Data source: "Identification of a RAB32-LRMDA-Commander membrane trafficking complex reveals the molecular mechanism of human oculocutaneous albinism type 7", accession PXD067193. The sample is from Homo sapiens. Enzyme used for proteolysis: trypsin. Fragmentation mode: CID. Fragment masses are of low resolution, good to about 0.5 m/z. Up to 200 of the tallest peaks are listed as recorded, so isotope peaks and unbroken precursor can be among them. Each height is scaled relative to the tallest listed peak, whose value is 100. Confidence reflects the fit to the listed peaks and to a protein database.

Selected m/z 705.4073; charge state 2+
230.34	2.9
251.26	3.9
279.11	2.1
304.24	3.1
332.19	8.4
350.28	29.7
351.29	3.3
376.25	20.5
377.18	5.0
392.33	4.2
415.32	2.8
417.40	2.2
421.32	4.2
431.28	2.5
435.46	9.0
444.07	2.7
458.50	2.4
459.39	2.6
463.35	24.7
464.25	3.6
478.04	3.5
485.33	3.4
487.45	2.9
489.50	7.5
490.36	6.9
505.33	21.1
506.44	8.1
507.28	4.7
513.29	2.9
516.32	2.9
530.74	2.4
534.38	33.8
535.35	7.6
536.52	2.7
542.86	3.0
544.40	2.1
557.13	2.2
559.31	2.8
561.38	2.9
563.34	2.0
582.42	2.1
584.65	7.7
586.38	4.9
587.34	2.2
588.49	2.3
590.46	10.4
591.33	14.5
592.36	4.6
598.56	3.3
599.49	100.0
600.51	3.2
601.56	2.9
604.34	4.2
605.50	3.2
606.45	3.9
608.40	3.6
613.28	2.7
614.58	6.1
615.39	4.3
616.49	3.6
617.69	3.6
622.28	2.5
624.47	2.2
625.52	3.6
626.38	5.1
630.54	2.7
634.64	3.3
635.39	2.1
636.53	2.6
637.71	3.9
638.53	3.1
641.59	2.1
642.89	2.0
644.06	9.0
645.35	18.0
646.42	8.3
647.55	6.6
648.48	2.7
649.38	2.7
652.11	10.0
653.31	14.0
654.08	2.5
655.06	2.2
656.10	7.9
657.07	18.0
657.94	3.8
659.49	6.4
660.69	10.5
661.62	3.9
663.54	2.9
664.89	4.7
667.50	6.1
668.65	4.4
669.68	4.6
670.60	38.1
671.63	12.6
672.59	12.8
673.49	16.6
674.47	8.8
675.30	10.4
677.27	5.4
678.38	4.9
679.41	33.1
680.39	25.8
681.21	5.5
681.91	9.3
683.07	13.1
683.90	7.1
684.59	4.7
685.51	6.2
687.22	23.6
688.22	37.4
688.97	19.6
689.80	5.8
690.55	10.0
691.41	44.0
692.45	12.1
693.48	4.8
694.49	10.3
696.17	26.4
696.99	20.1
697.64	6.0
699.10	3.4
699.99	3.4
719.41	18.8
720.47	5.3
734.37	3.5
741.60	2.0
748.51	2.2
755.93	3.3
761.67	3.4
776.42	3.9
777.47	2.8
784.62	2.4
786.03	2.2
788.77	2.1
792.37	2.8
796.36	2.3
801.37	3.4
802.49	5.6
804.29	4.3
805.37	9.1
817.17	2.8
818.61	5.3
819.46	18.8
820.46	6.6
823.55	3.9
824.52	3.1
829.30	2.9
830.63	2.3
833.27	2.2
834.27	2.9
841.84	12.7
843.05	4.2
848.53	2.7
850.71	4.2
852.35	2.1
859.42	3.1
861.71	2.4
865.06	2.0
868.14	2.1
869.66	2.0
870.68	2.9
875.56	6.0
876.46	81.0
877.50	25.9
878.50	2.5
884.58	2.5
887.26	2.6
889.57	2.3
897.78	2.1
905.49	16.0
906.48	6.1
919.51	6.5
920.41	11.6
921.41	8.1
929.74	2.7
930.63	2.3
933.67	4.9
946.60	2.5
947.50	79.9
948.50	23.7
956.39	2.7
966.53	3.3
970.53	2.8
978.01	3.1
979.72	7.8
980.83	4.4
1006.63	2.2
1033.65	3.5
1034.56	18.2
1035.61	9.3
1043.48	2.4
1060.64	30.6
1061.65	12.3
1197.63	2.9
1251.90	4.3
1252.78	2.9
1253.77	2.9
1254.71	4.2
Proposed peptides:
  VIHLAGQWEK[TMT6plex]: 0.99
Modifications: a TMT 6/10/11-plex tag on K10; Calculated mass: 1408.8030 Da; Mass error: -2.1 ppm; Stretches of unproven order: V1-I2
Ion assignments:
b3-18	332.19
b3	350.28
b3 iso1	351.29
y1	376.25
y1 iso1	377.18
b4	463.35
b4 iso1	464.25
y2	505.33
y2 iso1	506.44
b5-18	516.32
b5	534.38
b5 iso1	535.35
b6	591.33
b6 iso1	592.36
y8^2	599.49
y3-18	673.49
y3-18 iso1	674.47
y3	691.41
y3 iso1	692.45
b7	719.41
b7 iso1	720.47
y4	819.46
y4 iso1	820.46
y5	876.46
y5 iso1	877.50
b8	905.49
b8 iso1	906.48
y6	947.50
y6 iso1	948.50
b9	1034.56
b9 iso1	1035.61
y7	1060.64
y7 iso1	1061.65
y8	1197.63